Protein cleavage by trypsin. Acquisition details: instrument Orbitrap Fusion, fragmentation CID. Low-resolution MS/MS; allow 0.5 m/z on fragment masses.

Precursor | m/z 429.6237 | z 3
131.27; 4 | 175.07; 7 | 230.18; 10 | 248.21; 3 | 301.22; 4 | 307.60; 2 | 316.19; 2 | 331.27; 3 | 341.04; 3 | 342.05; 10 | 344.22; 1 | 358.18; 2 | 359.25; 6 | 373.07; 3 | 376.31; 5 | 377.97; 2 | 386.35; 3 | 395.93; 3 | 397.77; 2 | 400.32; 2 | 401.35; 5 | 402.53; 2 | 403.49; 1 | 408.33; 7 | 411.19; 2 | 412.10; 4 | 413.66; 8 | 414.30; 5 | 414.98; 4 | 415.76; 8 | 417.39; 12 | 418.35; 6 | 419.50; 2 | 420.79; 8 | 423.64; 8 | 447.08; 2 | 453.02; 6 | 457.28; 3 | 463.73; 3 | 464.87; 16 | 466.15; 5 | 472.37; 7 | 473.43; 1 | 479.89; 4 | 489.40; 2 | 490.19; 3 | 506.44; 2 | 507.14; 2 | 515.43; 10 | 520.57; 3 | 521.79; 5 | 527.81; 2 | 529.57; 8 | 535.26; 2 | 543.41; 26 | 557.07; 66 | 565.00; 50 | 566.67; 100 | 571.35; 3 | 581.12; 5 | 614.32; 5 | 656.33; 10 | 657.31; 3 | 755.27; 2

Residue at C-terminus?
Arginine, R.

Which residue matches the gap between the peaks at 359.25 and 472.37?
The gap amounts to 113.12; the matching residue is leucine or isoleucine (L/I) at residue mass 113.08.

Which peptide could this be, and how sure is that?
[TMT6plex]-ELALVK[TMT6plex]R - 95%; [TMT6plex]-ELGLIRK[TMT6plex] - 5%
The fragments do not clearly separate these candidates.

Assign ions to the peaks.
y1 = 175.07, y5++ = 408.33, y6++ = 464.87, b1 = 359.25, b2 = 472.37, b3 = 543.41, b4 = 656.33, b6++ = 557.07, a1 = 331.27, y2-NH3 or a3 = 515.43, precursor-H2O+++ = 423.64, b2 13C = 473.43, b4 13C = 657.31

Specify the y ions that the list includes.
y1, y5 and y6.

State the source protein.
Cation-dependent mannose-6-phosphate receptor (M6PR, P20645), residues 45 to 51.